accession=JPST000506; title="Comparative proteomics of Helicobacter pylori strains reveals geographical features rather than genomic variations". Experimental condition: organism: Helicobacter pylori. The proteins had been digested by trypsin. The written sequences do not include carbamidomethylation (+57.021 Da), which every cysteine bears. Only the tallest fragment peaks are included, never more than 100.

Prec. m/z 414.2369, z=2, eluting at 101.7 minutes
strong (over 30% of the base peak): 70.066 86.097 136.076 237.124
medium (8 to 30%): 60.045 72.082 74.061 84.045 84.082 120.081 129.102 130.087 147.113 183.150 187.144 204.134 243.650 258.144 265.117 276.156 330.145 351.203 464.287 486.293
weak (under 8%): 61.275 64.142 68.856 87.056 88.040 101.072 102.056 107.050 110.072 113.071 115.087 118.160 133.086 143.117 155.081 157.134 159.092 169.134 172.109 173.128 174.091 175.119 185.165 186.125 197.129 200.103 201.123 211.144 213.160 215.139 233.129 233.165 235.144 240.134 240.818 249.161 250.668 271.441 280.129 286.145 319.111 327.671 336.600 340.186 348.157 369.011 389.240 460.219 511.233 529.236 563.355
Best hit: TYVIFGK
Certainty: 98%
Other contenders: -
Modified residues: none
Precursor mass error: +0.4 ppm
Protein: Aspartate 1-decarboxylase (panD, A0A7K1NZQ8)
Position in protein: 57-63
Precursor neutral mass: 826.459 Da
Order not fixed by the main ion series: T1-Y2
Interpreted peaks: 72.082 imm(V) | 74.061 a1 | 84.082 imm(K-NH3) | 86.097 imm(L/I) | 120.081 imm(F) | 129.102 y1-H2O | 130.087 y1-NH3 | 136.076 imm(Y) | 147.113 y1 | 185.165 int VI-CO | 186.125 y2-H2O | 204.134 y2 | 213.160 int VI | 237.124 a2 | 265.117 b2 | 351.203 y3 | 464.287 y4 | 563.355 y5